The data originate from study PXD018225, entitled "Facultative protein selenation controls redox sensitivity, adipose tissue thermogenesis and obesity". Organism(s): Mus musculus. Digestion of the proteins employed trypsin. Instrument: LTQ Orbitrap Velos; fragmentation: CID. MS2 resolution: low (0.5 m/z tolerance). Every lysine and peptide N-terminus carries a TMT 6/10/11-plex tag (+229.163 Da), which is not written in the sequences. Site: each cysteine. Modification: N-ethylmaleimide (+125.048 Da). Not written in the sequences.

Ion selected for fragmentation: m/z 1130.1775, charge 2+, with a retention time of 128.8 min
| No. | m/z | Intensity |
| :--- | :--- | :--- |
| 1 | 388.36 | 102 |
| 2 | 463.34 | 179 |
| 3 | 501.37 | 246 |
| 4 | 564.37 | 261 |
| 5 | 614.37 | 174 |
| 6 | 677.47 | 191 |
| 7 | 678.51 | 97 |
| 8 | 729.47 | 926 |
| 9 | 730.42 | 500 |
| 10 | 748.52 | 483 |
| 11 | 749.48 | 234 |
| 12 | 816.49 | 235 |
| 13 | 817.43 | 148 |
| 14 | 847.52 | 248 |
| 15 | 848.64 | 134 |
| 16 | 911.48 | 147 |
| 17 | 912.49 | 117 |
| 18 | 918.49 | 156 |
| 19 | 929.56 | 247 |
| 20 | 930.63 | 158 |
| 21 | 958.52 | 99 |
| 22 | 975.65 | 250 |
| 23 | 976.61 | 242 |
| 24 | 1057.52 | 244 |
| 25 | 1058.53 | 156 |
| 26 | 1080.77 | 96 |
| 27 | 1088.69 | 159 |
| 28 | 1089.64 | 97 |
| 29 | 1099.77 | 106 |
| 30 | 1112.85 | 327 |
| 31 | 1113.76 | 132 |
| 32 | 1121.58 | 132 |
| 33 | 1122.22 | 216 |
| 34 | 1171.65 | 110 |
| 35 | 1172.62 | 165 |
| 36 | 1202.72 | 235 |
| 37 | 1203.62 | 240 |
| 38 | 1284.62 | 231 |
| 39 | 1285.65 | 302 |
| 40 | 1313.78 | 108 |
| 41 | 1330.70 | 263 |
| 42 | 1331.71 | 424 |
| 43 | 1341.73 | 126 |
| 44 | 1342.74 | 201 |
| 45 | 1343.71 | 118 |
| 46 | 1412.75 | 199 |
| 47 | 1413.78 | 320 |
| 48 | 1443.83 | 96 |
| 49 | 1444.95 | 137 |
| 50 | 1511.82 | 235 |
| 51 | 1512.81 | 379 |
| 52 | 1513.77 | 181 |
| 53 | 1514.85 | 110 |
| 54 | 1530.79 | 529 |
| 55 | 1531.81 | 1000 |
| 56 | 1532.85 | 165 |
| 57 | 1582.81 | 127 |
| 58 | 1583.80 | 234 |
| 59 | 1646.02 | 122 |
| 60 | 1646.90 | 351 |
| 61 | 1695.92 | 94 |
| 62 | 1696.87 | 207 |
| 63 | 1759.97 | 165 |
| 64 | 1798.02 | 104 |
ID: SALLDSIQNLQVALTSK
Posterior probability: 99%
Competing matches: none found
Modified residues: only the fixed ones | Formula: C94[13C]8H177N23[15N]2O31 | Monoisotopic mass: 2258.3251 Da | Explained intensity: 56% | Protein: Collagen alpha-3(VI) chain (Col6a3, E9PWQ3) | Residues the ladder does not order: S1-A2, S16-K17
Identified fragments:
mz,ion
388.36,b2
463.34,y2
501.37,b3
564.37,y3
614.37,b4
677.47,y4
678.51,y4 13C
729.47,b5
730.42,b5 13C
748.52,y5
749.48,y5 13C
816.49,b6
817.43,b6 13C
847.52,y6
848.64,y6 13C
911.48,b7-H2O
929.56,b7
930.63,b7 13C
958.52,y7-NH3
975.65,y7
1057.52,b8
1058.53,b8 13C
1088.69,y8
1089.64,y8 13C
1171.65,b9
1202.72,y9
1284.62,b10
1313.78,y10-NH3
1330.70,y10
1412.75,b11
1443.83,y11
1511.82,b12
1530.79,y12
1582.81,b13
1646.02,y13
1695.92,b14